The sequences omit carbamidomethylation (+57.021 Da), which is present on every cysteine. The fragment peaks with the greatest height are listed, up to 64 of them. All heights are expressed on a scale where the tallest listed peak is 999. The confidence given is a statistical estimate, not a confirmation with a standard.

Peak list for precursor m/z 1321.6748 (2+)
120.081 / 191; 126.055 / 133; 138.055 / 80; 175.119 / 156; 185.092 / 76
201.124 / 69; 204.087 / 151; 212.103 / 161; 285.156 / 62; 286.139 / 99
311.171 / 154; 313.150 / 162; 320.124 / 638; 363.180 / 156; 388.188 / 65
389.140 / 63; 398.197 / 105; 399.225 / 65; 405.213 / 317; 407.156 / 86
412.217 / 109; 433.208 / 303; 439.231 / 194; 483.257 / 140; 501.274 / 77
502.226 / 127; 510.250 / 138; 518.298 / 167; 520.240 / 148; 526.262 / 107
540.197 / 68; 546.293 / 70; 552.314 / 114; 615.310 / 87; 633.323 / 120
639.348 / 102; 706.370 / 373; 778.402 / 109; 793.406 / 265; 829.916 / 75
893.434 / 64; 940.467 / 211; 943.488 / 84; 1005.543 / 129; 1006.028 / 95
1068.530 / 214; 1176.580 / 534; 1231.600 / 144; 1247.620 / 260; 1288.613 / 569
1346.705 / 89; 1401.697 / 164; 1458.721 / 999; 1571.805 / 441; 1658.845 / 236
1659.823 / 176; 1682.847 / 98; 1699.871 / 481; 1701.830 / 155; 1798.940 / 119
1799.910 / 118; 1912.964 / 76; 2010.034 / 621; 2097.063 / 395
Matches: {"FGDLISPNVQLGLGYQFSPVFGMR": 0.65, "FGDLLSPNVQLGLGYQFSPVFGMR": 0.30}
I/L variants: identical fragment masses.
Annotated peaks for the first candidate:
  175.119 y1
  363.180 y3
  510.250 y4
  706.370 y6
  793.406 y7
  940.467 y8
  1068.530 y9
  1231.600 y10
  1288.613 y11
  1401.697 y12
  1458.721 y13
  1571.805 y14
  1699.871 y15
  1798.940 y16
  1912.964 y17
  2010.034 y18
  2097.063 y19
  320.124 b3
  433.208 b4
  546.293 b5
  633.323 b6
  943.488 b9
  1682.847 y15-NH3
  615.310 b6-H2O
  405.213 a4
  518.298 a5
  185.092 int. SP
  201.124 int. IS
  212.103 int. PN
  286.139 int. GDL
  311.171 int. PNV
  399.225 int. GDLI
  412.217 int. ISPN
  439.231 int. PNVQ
  552.314 int. PNVQL
  120.081 imm F

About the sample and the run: The proteins were cleaved with trypsin. Note that the data were acquired on Q Exactive HF with HCD fragmentation.